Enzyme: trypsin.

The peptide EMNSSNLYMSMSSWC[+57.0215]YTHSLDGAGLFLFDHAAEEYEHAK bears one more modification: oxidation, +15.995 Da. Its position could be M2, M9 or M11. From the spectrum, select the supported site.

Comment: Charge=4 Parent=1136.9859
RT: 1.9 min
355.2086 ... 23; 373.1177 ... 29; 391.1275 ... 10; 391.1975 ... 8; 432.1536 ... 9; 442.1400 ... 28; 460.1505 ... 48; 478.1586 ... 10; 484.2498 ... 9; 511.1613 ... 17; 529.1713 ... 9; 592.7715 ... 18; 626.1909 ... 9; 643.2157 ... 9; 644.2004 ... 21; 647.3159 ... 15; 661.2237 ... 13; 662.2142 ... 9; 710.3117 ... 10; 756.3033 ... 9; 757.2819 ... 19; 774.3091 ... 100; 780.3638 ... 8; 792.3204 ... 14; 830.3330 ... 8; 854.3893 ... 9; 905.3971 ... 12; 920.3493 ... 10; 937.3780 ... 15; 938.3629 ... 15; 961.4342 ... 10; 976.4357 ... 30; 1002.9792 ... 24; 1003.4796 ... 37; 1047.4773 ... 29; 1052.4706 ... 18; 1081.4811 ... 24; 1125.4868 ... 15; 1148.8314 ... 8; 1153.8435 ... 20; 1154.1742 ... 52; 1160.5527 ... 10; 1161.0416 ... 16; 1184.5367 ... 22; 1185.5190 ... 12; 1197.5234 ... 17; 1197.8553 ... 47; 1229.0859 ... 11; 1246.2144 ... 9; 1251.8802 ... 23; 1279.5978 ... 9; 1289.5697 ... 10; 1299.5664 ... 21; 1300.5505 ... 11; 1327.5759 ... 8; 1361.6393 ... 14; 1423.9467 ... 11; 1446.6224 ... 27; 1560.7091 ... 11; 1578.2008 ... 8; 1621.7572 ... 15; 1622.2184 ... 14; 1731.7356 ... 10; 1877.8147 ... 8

The fragment evidence, b7 at 792.3204, y31+++ at 1197.5234 and y32+++ at 1251.8802, agrees with M2 but not with M9. Judged by y30+++ at 1153.8435, y31+++ at 1197.5234 and y32+++ at 1251.8802, the fit is to M2 and not to M11. The site of modification is M2; the peptide is EM[+15.9949]NSSNLYMSMSSWC[+57.0215]YTHSLDGAGLFLFDHAAEEYEHAK.

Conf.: firm
Assignments:
355.2086: y3
484.2498: y4
647.3159: y5
905.3971: y7
976.4357: y8
1047.4773: y9
1184.5367: y10
592.7715: y10++
1299.5664: y11
1446.6224: y12
780.3638: y13++
1002.9792: y18++
1160.5527: y21++
1229.0859: y22++
1279.5978: y23++
1153.8435: y30+++
1197.5234: y31+++
1251.8802: y32+++
1289.5697: y33+++
1327.5759: y34+++
391.1275: b3
478.1586: b4
792.3204: b7
373.1177: b3-H2O
460.1505: b4-H2O
661.2237: b6-H2O
662.2142: b6-NH3
774.3091: b7-H2O
937.3780: b8-H2O
938.3629: b8-NH3
391.1975: int(NLY)
1003.4796: y18++ iso1
1154.1742: y30+++ iso1
1197.8553: y31+++ iso1